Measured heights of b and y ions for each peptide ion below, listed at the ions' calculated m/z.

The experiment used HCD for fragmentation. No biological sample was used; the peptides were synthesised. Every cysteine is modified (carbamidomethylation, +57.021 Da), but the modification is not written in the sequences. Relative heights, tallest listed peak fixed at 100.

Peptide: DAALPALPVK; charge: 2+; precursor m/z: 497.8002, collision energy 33
147.113	7	y1
187.071	58	b2
246.181	1	y2
258.108	100	b3
312.708	26	y6++
343.234	54	y3
369.250	3	y7++
371.193	6	b4
456.318	8	y4
468.245	1	b5
527.355	4	y5
539.282	1	b6
624.408	99	y6
652.366	1	b7
737.492	12	y7
808.529	10	y8

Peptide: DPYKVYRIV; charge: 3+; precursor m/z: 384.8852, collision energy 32
118.086	12	y1
213.087	6	b2
231.170	3	y2
302.160	2	b5++
376.150	2	b3
387.271	29	y3
389.253	15	y6++
461.743	2	b7++
470.784	16	y7++
519.311	3	y8++
550.335	100	y4
649.403	96	y5
777.498	28	y6
940.561	13	y7

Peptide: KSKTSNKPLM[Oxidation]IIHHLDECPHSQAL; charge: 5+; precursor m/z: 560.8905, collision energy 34
132.102	100	y1
203.139	14	y2
216.134	18	b2
344.229	6	b3
387.727	9	b7++
436.253	3	b8++
445.277	1	b4
492.795	3	b9++
498.954	1	b13+++
532.309	2	b5
544.640	7	b14+++
555.289	6	y5
582.335	5	b15+++
606.287	2	y15+++
620.677	6	b16+++
652.341	5	y6
663.691	5	b17+++
679.397	5	b12++
717.035	4	b18+++
747.927	17	b13++
774.447	7	b7
786.056	4	y20+++
816.456	3	b14++
824.083	3	b21+++

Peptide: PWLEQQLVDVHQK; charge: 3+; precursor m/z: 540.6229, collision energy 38
147.113	88	y1
275.171	22	y2
284.139	100	b2
313.666	7	y5++
363.201	5	y6++
397.223	60	b3
412.230	61	y3
511.299	38	y4
526.266	61	b4
626.326	71	y5
654.325	33	b5
725.394	66	y6
782.383	23	b6
838.478	25	y7

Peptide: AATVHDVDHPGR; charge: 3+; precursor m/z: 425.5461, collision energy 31
143.081	16	b2
165.100	13	y3++
175.119	45	y1
244.129	11	b3
329.193	77	y3
398.191	18	y7++
466.252	25	y4
466.720	100	y8++
516.255	25	y9++
566.778	37	y10++
581.279	20	y5
602.297	15	y11++
680.347	13	y6
795.374	26	y7
932.433	14	y8

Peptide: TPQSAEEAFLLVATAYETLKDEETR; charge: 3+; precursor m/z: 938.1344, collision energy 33
175.119	75	y1
199.108	37	b2
276.167	62	y2
327.166	28	b3
405.209	15	y3
414.198	21	b4
485.235	18	b5
496.256	9	y8++
534.252	58	y4
614.278	23	b6
642.309	33	y10++
649.279	47	y5
677.828	19	y11++
728.352	29	y12++
763.870	46	y13++
777.374	66	y6
813.404	47	y14++
814.358	42	b8
869.947	26	y15++
890.458	48	y7
926.489	36	y16++
961.426	58	b9
991.505	70	y8
1000.023	23	y17++
1035.541	31	y18++
1074.510	59	b10
1100.063	18	y19++
1120.548	67	y9
1164.584	30	y20++
1187.594	30	b11
1243.619	50	y22++
1283.611	100	y10
1354.649	68	y11
1455.696	72	y12
1526.733	80	y13
1625.802	59	y14
1738.886	18	y15

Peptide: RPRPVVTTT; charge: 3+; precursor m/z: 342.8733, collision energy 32
120.066	100	y1
205.635	8	b3++
254.161	24	b2
303.695	57	b5++
353.230	38	b6++
403.753	28	b7++
410.262	12	b3
454.277	6	b8++
520.298	9	y5
606.383	13	b5
705.452	7	b6

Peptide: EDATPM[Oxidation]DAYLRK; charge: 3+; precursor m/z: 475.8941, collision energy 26
147.113	1	y1
245.077	1	b2
290.184	1	y4++
303.214	1	y2
316.114	1	b3
325.703	2	y5++
383.216	1	y6++
416.298	1	y3
417.162	1	b4
456.734	3	y7++
505.260	100	y8++
514.214	1	b5
555.784	12	y9++
579.361	3	y4
591.303	6	y10++
648.816	2	y11++
650.398	2	y5
765.425	4	y6
912.461	1	y7
1009.514	1	y8

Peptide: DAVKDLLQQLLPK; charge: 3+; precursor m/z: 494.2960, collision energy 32
147.113	10	y1
187.071	21	b2
244.166	100	y2
286.140	5	b3
357.250	19	y3
363.729	1	y6++
378.219	3	b7++
414.235	3	b4
420.271	1	y7++
442.248	5	b8++
470.334	12	y4
506.277	3	b9++
529.262	19	b5
598.392	35	y5
642.346	75	b6
647.908	6	y11++
683.427	1	y12++
726.451	32	y6
755.430	20	b7
839.535	4	y7
883.488	5	b8
1011.547	4	b9
1067.646	4	y9
1124.631	1	b10

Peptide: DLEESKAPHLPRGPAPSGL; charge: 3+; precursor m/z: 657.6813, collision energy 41
132.102	30	y1
189.123	21	y2
229.118	44	b2
276.155	7	y3
358.161	18	b3
373.208	27	y4
444.245	3	y5
487.203	7	b4
504.243	2	b9++
541.298	2	y6
551.312	3	y11++
574.235	5	b5
598.320	4	y7
599.838	5	y12++
635.357	4	y13++
754.421	3	y8
764.399	3	b14++
773.368	11	b7
799.918	4	b15++
851.473	100	y9
870.420	3	b8
964.557	26	y10
1007.479	3	b9
1101.616	9	y11
1198.669	35	y12
1269.706	6	y13